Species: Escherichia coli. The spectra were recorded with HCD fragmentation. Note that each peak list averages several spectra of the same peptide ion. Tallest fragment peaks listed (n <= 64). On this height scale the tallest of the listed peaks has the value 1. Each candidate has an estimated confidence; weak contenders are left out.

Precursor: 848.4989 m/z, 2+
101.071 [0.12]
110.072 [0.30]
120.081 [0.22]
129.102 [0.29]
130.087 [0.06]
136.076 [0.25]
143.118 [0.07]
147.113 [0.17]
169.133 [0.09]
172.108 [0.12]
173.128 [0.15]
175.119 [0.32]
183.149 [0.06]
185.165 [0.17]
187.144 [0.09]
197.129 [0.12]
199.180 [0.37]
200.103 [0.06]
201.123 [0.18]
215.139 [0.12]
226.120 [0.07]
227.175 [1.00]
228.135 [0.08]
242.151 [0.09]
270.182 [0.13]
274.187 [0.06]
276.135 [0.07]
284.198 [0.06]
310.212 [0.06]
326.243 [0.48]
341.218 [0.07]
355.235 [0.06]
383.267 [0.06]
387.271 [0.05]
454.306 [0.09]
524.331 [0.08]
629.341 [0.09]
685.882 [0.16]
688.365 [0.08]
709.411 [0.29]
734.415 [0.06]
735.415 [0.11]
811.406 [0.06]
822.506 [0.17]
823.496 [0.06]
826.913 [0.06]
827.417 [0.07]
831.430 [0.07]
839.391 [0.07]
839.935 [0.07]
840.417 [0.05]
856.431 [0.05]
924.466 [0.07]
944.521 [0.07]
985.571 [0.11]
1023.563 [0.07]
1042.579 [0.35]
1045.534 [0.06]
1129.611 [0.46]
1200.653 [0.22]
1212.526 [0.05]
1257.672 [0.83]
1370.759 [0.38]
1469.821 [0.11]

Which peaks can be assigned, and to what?
mz,ion
175.119,y1
274.187,y2
387.271,y3
524.331,y4
709.411,y6
1042.579,y9
1129.611,y10
1200.653,y11
1257.672,y12
629.341,y12²⁺
1370.759,y13
685.882,y13²⁺
1469.821,y14
735.415,y14²⁺
227.175,b2
326.243,b3
199.180,a2
242.151,internal-LGA
270.182,internal-VLG
341.218,internal-VLGA
383.267,internal-LVLG
101.071,immonium Q
110.072,immonium H
136.076,immonium Y

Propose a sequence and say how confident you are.
ILVLGASGYIGQHLVR
ID confidence: near certain, 99%
Competing matches: nothing close